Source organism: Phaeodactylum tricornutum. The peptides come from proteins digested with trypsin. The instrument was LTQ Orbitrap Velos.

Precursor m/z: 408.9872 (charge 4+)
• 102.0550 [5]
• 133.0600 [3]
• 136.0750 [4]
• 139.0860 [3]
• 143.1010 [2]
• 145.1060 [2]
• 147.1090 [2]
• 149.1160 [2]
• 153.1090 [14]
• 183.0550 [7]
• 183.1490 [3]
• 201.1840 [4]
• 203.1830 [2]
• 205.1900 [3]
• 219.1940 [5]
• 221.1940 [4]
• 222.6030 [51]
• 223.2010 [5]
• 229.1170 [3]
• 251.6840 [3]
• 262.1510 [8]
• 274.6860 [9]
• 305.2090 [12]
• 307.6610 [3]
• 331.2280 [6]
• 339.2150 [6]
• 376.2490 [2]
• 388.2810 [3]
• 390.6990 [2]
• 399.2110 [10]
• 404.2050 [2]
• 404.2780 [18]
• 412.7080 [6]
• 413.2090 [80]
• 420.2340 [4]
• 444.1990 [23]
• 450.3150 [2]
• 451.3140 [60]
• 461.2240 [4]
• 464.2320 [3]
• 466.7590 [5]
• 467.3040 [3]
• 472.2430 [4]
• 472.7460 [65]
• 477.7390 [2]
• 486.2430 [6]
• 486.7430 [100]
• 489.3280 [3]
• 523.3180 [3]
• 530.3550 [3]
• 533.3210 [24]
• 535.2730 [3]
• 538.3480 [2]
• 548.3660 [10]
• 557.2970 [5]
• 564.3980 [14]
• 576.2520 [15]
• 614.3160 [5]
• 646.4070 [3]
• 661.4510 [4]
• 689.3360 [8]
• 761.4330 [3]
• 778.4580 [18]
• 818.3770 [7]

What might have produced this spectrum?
{"[+304.2054]-DHGPNFPLK[+304.2054]": "99%"}

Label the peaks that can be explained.
451.3140: y1
564.3980: y2
661.4510: y3
331.2280: y3 2+
420.2340: b1
557.2970: b2
614.3160: b3
307.6610: b3 2+
413.2090: b5 2+
486.7430: b6 2+
535.2730: b7 2+
404.2050: b5-H2O 2+
477.7390: b6-H2O 2+
305.2090: intact tag